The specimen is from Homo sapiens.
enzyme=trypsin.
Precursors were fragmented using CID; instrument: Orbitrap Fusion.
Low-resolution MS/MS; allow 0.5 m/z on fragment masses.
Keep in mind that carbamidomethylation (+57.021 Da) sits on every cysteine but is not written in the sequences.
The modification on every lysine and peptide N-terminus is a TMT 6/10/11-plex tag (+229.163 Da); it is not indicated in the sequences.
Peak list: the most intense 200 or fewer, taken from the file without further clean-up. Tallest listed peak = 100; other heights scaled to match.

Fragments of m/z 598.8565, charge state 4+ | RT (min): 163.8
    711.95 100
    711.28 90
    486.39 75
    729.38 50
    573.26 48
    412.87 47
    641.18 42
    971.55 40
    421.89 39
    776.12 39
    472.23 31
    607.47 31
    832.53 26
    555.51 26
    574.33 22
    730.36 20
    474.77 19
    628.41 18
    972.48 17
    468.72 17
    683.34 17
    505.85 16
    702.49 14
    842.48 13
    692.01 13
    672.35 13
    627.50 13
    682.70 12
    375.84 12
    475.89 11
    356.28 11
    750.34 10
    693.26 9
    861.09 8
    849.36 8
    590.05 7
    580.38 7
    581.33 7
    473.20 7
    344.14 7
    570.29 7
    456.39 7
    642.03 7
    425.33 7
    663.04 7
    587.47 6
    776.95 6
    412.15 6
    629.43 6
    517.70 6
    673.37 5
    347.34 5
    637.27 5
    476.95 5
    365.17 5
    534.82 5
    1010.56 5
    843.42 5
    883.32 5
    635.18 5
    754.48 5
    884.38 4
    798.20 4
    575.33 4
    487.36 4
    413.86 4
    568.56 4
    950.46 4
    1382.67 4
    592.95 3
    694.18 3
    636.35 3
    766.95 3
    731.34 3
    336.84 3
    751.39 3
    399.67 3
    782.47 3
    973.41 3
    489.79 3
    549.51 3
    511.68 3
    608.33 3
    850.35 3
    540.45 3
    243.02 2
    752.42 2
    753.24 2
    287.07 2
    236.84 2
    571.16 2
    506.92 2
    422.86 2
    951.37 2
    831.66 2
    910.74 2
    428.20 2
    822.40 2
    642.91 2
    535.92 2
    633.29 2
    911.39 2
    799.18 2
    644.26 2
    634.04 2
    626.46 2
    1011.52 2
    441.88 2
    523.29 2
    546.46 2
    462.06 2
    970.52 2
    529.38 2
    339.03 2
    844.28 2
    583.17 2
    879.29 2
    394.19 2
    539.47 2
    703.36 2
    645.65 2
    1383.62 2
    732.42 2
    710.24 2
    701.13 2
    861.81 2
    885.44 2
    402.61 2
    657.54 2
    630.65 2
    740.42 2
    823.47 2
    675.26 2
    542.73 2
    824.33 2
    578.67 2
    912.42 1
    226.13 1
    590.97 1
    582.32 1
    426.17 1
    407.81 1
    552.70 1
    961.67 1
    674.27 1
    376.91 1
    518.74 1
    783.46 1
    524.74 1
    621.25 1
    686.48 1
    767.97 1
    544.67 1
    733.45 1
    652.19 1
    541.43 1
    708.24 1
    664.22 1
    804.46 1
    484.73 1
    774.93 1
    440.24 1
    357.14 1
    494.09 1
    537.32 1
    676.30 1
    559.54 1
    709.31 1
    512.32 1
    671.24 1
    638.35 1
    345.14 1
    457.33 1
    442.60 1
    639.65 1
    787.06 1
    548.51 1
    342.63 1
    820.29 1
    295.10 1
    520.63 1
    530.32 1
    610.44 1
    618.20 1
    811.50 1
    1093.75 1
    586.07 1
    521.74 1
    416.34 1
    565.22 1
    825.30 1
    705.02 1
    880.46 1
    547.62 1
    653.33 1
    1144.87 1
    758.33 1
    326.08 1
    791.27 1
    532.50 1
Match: SVLVTIEPAGSVPALGVTPTVR, firm, 99%
Mods: only the fixed ones
Molecular formula: C105[13C]4H187N26[15N]O32
Calculated mass: 2391.3940 Da
Precursor mass error: +1.2 ppm
Matched intensity: 48%
Bonds covered: 8 of 21
Protein match: Basement membrane-specific heparan sulfate proteoglycan core protein (HSPG2, P98160)
Measured neutral mass: 2391.397 Da
Assigned peaks: 711.28 [y15^2] | 486.39 [b7^2] | 729.38 [y7 or b5] | 573.26 [y5] | 971.55 [b7] | 421.89 [y8^2 or b6^2] | 776.12 [y16^2 or b14^2] | 472.23 [y4] | 832.53 [y17^2 or b15^2] | 555.51 [y11^2] | 574.33 [y5 13C] | 628.41 [b4] | 972.48 [b7 13C] | 683.34 [b12-18^2 or b12-17^2] | 505.85 [y10^2] | 702.49 [y15-18^2] | 842.48 [y8 or b6] | 692.01 [b12^2] | 672.35 [y6] | 627.50 [y13^2] | 861.09 [b16^2] | 473.20 [y4 13C] | 629.43 [b4 13C] | 673.37 [y6 13C] | 1010.56 [y10] | 1382.67 [b12] | 1011.52 [y10 13C] | 1383.62 [b12 13C]